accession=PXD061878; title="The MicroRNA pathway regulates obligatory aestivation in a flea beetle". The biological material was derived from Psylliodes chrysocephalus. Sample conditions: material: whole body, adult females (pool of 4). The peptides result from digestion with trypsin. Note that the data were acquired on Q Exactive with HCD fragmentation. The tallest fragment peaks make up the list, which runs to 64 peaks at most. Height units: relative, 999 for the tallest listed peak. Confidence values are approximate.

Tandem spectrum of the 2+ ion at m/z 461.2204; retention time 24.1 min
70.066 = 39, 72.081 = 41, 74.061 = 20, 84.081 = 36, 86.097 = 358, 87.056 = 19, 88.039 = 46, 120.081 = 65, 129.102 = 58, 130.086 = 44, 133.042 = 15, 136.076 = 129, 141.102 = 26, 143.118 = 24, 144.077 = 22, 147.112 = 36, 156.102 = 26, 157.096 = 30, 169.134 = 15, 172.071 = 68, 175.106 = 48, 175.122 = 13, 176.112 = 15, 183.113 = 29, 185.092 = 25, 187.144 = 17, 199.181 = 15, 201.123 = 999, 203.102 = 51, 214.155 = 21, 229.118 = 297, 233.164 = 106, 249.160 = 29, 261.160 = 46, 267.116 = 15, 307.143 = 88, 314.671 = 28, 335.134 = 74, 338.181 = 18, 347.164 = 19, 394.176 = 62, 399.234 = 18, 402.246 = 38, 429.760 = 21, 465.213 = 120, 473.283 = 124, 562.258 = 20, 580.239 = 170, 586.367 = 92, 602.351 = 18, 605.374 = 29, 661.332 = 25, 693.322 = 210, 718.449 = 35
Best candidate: DILDASC[Carbamidomethyl]K
Est. probability: 0.99
Monoisotopic mass: 920.4273 Da
Precursor mass error: -1.2 ppm
Cleavages seen: 6 of 7
From protein: Uncharacterized protein (PSYICH_LOCUS2365, A0A9P0CK82)
Position in protein: 195-202
Protein's organism: Psylliodes chrysocephalus
Fragment assignments: 84.081 -> immonium K-NH3; 86.097 -> immonium L/I; 88.039 -> a1; 129.102 -> y1-H2O; 130.086 -> y1-NH3; 133.042 -> immonium C(cam); 147.112 -> y1; 201.123 -> a2; 229.118 -> b2; 307.143 -> y2; 347.164 -> y6++; 394.176 -> y3; 465.213 -> y4; 580.239 -> y5; 693.322 -> y6